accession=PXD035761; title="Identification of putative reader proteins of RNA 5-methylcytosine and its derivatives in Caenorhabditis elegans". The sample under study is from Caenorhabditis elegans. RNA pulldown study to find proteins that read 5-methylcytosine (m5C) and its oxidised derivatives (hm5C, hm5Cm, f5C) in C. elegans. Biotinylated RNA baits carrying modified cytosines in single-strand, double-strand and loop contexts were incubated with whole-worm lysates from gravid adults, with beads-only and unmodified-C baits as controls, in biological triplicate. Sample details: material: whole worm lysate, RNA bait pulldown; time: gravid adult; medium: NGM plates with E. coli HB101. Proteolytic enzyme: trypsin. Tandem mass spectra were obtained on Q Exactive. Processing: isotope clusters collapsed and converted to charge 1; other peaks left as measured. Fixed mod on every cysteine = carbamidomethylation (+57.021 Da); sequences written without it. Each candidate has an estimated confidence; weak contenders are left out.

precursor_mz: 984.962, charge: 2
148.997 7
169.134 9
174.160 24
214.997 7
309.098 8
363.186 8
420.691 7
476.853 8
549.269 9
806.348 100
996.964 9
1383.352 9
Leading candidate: LGYPVQENYVPCWTDK, tentative, 60%; something else, tentative, 40%
Annotation:
- 806.348: y6
- 549.269: y4
- 363.186: y3